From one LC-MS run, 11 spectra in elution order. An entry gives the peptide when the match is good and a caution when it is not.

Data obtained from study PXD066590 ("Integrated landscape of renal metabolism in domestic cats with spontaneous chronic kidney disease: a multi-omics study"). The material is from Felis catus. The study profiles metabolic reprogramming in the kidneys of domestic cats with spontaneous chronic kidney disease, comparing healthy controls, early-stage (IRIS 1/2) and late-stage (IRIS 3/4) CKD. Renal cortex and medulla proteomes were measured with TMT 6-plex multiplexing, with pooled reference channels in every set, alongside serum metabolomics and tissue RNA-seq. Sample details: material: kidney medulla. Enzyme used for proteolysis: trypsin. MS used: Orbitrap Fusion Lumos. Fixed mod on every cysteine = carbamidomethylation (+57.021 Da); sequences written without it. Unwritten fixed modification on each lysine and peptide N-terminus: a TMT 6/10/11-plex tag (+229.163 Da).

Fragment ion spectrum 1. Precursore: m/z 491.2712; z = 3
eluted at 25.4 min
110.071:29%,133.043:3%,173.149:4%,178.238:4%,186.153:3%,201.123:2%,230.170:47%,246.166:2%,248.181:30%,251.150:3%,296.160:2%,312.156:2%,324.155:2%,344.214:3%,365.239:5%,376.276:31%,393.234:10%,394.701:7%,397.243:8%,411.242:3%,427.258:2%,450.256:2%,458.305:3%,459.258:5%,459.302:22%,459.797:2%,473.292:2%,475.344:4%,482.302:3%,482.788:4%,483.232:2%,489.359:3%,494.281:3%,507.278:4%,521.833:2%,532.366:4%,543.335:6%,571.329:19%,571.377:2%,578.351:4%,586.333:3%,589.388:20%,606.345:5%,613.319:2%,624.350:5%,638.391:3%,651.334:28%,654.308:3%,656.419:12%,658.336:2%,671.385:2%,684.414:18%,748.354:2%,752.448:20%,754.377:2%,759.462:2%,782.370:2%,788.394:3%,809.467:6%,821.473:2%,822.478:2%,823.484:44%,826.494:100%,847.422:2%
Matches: unassigned

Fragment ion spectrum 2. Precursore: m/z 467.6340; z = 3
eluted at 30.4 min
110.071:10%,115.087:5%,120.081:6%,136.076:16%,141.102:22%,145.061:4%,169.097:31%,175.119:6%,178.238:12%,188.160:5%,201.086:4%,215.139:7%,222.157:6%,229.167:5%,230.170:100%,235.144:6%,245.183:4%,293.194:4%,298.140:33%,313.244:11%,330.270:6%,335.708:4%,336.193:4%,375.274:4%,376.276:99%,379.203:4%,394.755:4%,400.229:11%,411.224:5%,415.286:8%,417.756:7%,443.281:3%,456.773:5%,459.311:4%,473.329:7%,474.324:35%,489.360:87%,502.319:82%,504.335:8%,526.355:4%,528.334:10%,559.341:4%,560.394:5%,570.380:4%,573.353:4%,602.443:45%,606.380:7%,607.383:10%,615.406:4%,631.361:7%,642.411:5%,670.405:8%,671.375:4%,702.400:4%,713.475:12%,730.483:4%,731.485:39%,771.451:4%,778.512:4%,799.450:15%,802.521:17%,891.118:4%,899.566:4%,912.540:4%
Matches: unidentified

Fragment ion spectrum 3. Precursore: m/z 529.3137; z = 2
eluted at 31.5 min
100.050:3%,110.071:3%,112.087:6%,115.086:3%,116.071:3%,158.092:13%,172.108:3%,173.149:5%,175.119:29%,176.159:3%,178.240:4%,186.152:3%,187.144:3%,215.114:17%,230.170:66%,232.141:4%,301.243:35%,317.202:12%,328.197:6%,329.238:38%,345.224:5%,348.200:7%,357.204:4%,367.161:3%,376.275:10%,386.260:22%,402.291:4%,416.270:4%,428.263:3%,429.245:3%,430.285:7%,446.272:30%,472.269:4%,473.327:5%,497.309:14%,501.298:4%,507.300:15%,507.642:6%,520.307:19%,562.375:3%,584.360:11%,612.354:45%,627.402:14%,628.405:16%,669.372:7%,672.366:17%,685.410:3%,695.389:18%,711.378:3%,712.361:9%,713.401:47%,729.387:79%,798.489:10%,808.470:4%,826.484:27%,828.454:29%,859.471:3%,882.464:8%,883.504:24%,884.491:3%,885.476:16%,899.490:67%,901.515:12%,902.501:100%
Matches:
* VAPSELGR	0.65
Marked peaks: 729.387 -> y7 | 230.170 -> whole tag | 713.401 -> b5 | 329.238 -> b1 | 301.243 -> a1 | 175.119 -> y1 | 826.484 -> b6 | 883.504 -> b7 | 520.307 -> precursor-H2O++ | 695.389 -> b5-H2O | 215.114 -> y2-NH3 | 158.092 -> y1-NH3 | 584.360 -> b4 | 798.489 -> a6 | 712.361 -> y7-NH3 | 112.087 -> immonium R-NH3 | 328.197 -> y3-NH3 | 345.224 -> y3 | 232.141 -> y2 | 808.470 -> b6-H2O | 685.410 -> a5 | 711.378 -> y7-H2O

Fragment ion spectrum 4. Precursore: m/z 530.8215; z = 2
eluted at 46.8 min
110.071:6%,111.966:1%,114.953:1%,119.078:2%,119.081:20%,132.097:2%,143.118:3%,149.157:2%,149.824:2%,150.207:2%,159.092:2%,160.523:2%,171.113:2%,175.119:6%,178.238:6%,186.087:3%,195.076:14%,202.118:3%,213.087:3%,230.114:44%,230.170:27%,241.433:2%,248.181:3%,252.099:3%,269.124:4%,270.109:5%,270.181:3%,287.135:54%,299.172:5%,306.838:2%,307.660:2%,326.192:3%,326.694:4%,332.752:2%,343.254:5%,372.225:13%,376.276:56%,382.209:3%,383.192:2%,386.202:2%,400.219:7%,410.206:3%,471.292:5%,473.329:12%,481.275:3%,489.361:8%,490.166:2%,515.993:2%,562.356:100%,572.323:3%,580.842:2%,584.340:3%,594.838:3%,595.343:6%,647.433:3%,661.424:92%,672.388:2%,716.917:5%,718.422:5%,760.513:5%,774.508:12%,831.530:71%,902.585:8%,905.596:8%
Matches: no peptide assigned

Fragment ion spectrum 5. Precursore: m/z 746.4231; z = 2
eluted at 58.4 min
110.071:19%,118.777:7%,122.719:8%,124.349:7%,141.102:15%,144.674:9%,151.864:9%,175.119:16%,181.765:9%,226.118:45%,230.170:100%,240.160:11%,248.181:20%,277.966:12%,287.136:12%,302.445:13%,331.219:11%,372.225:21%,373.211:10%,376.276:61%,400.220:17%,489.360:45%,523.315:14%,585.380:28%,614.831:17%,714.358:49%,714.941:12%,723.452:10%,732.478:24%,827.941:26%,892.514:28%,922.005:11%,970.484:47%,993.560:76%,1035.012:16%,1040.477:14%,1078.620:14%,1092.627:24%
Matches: no confident match

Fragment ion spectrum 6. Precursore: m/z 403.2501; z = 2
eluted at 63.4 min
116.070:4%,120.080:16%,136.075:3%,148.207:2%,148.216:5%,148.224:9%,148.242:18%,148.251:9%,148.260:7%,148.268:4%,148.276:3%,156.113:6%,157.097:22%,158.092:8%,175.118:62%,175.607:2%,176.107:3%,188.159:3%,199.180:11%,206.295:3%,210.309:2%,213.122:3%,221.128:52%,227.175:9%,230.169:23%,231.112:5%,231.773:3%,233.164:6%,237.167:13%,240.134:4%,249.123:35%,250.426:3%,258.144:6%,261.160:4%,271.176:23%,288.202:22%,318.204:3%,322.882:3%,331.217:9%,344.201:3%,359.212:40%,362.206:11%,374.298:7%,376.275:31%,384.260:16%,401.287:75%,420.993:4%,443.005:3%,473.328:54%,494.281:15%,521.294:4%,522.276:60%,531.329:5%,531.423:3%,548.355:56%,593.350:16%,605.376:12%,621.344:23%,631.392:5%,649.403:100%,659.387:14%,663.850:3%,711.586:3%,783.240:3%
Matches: unknown

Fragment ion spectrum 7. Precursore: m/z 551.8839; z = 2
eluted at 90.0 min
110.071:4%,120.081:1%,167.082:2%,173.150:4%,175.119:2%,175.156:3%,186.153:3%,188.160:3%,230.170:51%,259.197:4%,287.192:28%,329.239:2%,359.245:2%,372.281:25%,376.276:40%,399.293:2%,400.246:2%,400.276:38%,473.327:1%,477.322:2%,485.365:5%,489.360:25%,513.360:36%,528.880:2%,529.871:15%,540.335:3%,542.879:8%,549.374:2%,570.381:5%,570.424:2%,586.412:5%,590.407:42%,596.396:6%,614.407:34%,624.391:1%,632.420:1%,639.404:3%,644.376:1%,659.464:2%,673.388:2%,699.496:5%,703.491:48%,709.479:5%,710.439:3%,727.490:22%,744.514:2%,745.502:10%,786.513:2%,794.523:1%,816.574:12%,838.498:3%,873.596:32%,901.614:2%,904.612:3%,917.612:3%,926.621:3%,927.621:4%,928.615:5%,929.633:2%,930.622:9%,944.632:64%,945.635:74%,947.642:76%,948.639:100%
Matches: unknown

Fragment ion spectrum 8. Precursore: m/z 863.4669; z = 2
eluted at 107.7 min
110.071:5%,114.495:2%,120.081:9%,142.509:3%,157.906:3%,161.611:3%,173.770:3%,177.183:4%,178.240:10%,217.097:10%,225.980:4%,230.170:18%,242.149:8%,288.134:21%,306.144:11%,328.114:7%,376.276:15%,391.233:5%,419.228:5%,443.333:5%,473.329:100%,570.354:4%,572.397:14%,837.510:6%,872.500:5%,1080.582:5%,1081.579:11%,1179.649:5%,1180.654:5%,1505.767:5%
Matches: no reliable match

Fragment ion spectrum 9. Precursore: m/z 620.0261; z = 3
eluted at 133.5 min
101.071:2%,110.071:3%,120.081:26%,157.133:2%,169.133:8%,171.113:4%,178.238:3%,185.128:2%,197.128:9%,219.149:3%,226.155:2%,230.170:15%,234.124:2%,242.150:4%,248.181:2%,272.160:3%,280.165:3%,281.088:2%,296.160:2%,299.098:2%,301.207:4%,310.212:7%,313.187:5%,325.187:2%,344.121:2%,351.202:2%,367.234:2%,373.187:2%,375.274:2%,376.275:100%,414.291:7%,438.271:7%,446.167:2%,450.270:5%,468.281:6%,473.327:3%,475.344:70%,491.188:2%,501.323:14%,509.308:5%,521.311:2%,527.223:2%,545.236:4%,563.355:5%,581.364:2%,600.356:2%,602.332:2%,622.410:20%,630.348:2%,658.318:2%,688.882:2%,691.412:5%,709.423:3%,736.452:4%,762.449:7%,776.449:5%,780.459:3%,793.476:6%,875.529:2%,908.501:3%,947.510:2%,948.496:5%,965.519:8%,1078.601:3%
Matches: not identified

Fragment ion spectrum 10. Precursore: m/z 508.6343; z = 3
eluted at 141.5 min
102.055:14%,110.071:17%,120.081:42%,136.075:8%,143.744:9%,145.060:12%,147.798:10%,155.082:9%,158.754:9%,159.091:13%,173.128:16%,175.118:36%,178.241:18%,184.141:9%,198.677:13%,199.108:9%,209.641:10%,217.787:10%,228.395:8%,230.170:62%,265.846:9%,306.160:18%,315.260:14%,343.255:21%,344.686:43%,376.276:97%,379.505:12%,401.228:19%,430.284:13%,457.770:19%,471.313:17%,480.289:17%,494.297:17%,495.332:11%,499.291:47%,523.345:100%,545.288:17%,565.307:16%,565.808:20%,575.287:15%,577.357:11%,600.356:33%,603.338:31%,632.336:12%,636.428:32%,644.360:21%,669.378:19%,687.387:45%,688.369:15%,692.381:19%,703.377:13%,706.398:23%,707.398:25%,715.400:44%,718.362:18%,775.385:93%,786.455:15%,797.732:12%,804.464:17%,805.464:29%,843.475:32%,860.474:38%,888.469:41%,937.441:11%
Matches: no confident match

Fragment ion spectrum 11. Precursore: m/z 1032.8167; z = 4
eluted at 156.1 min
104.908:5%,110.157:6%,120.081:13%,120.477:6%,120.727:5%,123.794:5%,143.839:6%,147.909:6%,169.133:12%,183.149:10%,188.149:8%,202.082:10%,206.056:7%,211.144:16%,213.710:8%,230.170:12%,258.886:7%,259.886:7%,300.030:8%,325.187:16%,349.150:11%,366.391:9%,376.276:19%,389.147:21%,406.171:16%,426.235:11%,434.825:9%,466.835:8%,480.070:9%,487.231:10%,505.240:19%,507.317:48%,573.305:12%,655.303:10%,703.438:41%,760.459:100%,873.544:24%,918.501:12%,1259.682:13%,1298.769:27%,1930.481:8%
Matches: no reliable match